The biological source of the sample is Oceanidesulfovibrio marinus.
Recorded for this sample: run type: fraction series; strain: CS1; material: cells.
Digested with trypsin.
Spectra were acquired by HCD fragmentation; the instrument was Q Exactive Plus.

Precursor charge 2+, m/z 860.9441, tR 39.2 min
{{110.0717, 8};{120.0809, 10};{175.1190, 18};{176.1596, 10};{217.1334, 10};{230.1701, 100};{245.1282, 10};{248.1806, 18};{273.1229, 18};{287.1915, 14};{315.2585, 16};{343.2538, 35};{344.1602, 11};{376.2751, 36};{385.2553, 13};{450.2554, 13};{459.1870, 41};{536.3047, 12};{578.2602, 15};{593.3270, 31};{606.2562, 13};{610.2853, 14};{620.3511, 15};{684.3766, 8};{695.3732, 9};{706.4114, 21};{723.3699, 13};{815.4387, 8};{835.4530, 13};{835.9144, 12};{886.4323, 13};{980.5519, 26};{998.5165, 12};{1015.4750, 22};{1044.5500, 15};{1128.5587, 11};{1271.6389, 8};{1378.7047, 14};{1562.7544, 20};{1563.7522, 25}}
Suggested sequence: [TMT6plex]-GYC[Carbamidomethyl]LYELGC[Carbamidomethyl]K[TMT6plex] (confidence 99%)
Molecular formula: C71[13C]8H123N15[15N]2O21S2 | Monoisotopic mass: 1719.8730 Da | Intensity explained: 47% | From protein: cytochrome-c3 hydrogenase (DQK91_07030, A0A6P1ZIM3) | Residues: 261-270 | Organism: Oceanidesulfovibrio marinus | Stretches of unproven order: none
Peak assignments:
  376.2751 y1
  536.3047 y2
  593.3270 y3
  706.4114 y4
  835.4530 y5
  998.5165 y6
  1271.6389 y8
  287.1915 b1
  450.2554 b2
  610.2853 b3
  723.3699 b4
  886.4323 b5
  1015.4750 b6
  1128.5587 b7
  695.3732 a4
  230.1701 tag ion